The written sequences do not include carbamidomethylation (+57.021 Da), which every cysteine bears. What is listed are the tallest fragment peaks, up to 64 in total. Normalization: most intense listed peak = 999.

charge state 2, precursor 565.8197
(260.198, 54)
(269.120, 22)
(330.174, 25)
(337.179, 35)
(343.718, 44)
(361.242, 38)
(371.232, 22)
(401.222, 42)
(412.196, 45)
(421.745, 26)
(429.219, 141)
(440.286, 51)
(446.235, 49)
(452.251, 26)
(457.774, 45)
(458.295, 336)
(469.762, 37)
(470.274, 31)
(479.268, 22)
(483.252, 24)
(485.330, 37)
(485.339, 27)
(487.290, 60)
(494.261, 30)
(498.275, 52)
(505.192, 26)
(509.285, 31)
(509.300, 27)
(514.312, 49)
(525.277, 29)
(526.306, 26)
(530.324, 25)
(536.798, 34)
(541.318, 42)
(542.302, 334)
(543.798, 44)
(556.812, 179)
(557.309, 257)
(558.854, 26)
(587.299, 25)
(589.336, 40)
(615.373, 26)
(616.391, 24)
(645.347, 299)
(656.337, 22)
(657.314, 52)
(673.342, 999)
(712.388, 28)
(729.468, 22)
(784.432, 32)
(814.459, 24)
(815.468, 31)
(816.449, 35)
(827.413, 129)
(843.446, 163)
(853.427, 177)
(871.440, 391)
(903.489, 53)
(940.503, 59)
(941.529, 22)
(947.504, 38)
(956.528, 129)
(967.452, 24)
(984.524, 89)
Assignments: 260.198 [y2 +LK], 361.242 [y3 +T], 458.295 [y4 +P], 589.336 [y5 +M], 429.219 [b4], 542.302 [b5 +L], 673.342 [b6 +M], 337.179 [b6^2], 871.440 [b8 +PT], 984.524 [b9 +L], 440.286 [y4-H2O], 956.528 [y9-H2O], 412.196 [b4-NH3], 525.277 [b5-NH3], 853.427 [b8-H2O], 401.222 [a4], 645.347 [a6], 843.446 [a8], 556.812 [precursor-H2O^2], 557.309 [precursor-NH3^2]
Sequence: RGNTLMPTLK
Certainty: 99%
Modified residues: none; Calculated monoisotopic mass: 1129.6278 Da; Precursor error: -2.6 ppm; Matched intensity: 71%; Bond coverage: 6 of 9; Order not shown by the fragments: R1-T4

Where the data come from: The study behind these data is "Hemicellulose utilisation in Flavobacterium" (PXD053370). The material is from Flavobacterium sp. F52. Whole-cell proteomics of Flavobacterium strains grown on xyloglucan versus glucose as sole carbon source to identify the machinery for xyloglucan utilisation. Triplicate cultures were compared by label-free quantification, revealing an induced polysaccharide utilisation locus (XyGUL). Conditions of this sample: strain: DSM2064 (UW101); material: whole cells; medium: minimal A medium with xyloglucan. Enzymatic digestion was performed using trypsin. Spectra from Orbitrap Fusion.